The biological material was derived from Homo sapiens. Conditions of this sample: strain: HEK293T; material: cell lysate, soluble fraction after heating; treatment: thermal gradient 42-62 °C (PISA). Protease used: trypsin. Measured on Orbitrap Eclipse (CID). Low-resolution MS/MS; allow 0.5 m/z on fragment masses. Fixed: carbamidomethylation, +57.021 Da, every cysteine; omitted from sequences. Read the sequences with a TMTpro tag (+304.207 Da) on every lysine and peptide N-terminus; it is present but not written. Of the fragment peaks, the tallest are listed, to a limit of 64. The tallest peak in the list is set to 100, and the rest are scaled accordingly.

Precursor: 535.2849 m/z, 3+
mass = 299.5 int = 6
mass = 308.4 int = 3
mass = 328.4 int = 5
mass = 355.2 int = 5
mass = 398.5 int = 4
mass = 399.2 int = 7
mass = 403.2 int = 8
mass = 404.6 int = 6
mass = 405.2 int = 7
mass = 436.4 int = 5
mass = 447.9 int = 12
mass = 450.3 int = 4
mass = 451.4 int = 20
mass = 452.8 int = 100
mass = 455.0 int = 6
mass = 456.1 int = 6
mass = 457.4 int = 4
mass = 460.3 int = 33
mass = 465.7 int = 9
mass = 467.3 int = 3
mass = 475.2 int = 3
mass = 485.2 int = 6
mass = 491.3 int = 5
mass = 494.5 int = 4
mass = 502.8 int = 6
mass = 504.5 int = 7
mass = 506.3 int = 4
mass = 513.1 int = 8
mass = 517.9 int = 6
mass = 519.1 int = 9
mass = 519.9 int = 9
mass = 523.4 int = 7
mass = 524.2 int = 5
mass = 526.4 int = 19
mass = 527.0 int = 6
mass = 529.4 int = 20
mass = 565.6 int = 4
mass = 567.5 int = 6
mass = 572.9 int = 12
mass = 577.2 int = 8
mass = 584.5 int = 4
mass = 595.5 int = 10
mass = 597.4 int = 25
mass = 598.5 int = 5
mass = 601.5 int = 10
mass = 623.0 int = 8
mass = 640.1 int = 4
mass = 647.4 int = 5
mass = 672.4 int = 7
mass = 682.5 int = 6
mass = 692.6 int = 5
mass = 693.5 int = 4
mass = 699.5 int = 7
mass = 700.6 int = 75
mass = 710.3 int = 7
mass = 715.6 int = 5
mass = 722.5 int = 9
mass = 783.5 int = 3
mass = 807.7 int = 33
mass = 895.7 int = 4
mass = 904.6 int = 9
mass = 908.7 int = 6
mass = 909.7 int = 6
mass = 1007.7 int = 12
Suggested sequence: MTYPPLHGPMR, near certain, 99%
Formula: C66[13C]7H115N17[15N]2O17S2
Theoretical neutral mass: 1602.8335 Da
Intensity explained: 54%
Cleavages seen: 8 of 10
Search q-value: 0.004
Taxon: Homo sapiens
Peak labels:
| m/z | ion |
|---|---|
| 403.2 | y3 |
| 436.4 | b1 |
| 447.9 | b5++ |
| 452.8 | y8++ |
| 460.3 | y4 |
| 529.4 | p-H2O+++ |
| 572.9 | b7++ |
| 597.4 | y5 |
| 598.5 | y5 M+1 |
| 601.5 | b8++ |
| 700.6 | b3 |
| 715.6 | b10++ |
| 807.7 | y7 |
| 904.6 | y8 |
| 1007.7 | b6 |